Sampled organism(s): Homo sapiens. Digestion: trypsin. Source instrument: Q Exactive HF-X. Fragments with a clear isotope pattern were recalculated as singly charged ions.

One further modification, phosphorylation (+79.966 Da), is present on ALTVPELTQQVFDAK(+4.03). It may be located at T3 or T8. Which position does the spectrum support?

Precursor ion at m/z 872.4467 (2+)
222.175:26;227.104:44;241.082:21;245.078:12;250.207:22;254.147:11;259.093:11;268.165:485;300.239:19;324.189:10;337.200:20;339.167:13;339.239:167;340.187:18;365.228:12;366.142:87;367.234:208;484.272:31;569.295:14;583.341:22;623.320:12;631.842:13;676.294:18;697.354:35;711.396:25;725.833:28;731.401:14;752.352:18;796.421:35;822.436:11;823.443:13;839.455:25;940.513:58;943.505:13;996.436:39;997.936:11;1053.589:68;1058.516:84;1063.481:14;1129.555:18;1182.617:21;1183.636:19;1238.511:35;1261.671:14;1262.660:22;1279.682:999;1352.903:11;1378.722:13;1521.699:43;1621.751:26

b3 at 366.142, y9 at 1053.589 and y11 at 1279.682 will fit T3 but will not fit T8. T3 is the site: ALT(+79.97)VPELTQQVFDAK(+4.03).

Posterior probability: 99%
Assigned peaks:
222.18: y2
337.20: y3
484.27: y4
583.34: y5
711.40: y6
839.46: y7
940.51: y8
1053.59: y9
1182.62: y10
1279.68: y11
366.14: b3
822.44: y7-NH3
1261.67: y11-H2O
1262.66: y11-NH3
731.40: y13-H3PO4^2
268.17: b3-H3PO4
367.23: b4-H3PO4
227.10: int(PE)
340.19: int(PEL)
569.30: int(PELTQ)
697.35: int(PELTQQ)